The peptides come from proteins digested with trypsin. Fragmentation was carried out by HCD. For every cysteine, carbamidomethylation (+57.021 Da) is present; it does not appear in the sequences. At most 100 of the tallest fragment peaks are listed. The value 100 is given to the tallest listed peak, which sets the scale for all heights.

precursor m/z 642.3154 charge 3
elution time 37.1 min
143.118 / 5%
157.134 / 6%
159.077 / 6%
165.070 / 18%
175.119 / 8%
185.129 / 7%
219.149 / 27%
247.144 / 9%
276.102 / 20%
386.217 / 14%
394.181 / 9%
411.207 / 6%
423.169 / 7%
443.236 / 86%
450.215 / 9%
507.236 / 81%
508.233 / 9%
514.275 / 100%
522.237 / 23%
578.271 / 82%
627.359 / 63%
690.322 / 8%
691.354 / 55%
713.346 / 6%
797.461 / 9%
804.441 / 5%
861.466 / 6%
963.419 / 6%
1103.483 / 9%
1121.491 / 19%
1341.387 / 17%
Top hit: VFM[Oxidation]QPASEGTGIIAGGAM[Oxidation]R
Match probability: 0.99
Calculated mass: 1923.9183 Da
Bond coverage: 12 of 18
Observed mass: 1923.924 Da
Fragment ions: 157.134: IA-CO internal, 159.077: AS internal, 175.119: y1, 185.129: IA internal, 219.149: a2, 247.144: b2, 276.102: M[Oxidation]Q internal, 386.217: y4-CH4SO, 394.181: b3, 423.169: FM[Oxidation]Q internal, 443.236: y5-CH4SO, 450.215: y4, 507.236: y5, 514.275: y6-CH4SO, 522.237: b4, 578.271: y6, 627.359: y7-CH4SO, 690.322: b6, 691.354: y7, 797.461: y9-CH4SO, 804.441: y8, 861.466: y9, 963.419: b9, 1103.483: b11-H2O, 1121.491: b11